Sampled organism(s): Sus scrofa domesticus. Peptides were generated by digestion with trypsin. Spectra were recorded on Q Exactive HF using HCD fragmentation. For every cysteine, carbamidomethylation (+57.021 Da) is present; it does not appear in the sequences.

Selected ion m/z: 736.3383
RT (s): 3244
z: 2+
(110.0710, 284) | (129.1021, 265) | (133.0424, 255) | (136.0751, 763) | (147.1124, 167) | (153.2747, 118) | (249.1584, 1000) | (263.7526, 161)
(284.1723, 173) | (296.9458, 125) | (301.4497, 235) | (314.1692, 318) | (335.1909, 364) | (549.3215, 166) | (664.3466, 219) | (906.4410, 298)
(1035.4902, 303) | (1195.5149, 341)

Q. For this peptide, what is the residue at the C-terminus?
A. Residue: lysine (K).

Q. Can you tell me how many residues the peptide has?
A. Residue count: 12.

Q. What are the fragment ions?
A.
mz,ion
147.11,y1
335.19,y3
549.32,y5
664.35,y6
906.44,y8
1035.49,y9
1195.51,y10
129.10,y1-H2O
249.16,a2
133.04,imm C(cam)
136.08,imm Y

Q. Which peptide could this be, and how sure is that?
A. YICENQDTISTK, probability 0.99

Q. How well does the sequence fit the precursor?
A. The calculated m/z is 736.3403, so the error is -2.7 ppm.